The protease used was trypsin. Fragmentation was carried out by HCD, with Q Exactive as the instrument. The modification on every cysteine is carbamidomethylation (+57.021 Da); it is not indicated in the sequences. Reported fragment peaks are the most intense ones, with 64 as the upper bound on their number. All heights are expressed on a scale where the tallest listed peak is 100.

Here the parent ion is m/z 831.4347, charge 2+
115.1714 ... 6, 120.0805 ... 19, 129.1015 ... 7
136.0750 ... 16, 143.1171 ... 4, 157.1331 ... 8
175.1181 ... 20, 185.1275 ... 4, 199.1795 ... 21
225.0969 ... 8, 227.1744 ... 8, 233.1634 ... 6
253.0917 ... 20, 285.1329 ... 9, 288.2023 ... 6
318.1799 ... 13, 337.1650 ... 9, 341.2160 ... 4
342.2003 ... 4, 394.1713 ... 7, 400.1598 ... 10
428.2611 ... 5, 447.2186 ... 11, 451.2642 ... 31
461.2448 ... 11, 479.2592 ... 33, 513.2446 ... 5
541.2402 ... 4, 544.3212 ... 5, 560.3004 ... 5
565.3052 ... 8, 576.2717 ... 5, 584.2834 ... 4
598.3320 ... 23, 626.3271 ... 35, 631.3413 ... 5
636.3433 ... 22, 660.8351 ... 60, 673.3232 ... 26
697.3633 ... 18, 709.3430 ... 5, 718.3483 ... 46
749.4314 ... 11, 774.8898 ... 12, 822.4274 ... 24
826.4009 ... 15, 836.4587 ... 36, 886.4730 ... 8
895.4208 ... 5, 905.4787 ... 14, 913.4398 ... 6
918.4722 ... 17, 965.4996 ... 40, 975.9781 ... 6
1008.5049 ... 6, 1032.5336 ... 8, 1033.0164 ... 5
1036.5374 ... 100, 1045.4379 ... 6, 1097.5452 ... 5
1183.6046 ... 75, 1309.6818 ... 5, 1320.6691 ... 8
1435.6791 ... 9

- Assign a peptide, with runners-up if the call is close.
  LLDHFAESIANYLR
Est. probability: 99%
Runners-up: nothing close

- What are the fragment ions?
  120.0805 Imm-F; 136.0750 Imm-Y; 157.1331 int(IA-CO); 175.1181 y1; 185.1275 int(IA); 199.1795 a2; 225.0969 int(DH-CO); 227.1744 b2; 253.0917 int(DH); 285.1329 int(HF); 288.2023 y2; 342.2003 b3; 400.1598 int(DHF); 451.2642 y3; 461.2448 b4-H2O; 479.2592 b4; 513.2446 int(LDHF); 565.3052 y4; 598.3320 a5; 626.3271 b5; 636.3433 y5; 660.8351 y11^2+; 697.3633 b6; 709.3430 y12-H2O^2+; 718.3483 y12^2+; 749.4314 y6; 774.8898 y13^2+; 822.4274 prec-H2O^2+; 826.4009 b7; 836.4587 y7; 895.4208 b8-H2O; 913.4398 b8; 965.4996 y8; 1008.5049 b9-H2O; 1036.5374 y9; 1183.6046 y10; 1320.6691 y11; 1435.6791 y12

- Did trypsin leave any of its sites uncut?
  Missed sites: 0.

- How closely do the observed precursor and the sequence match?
  We calculate m/z 831.4359, so the error is -1.5 ppm.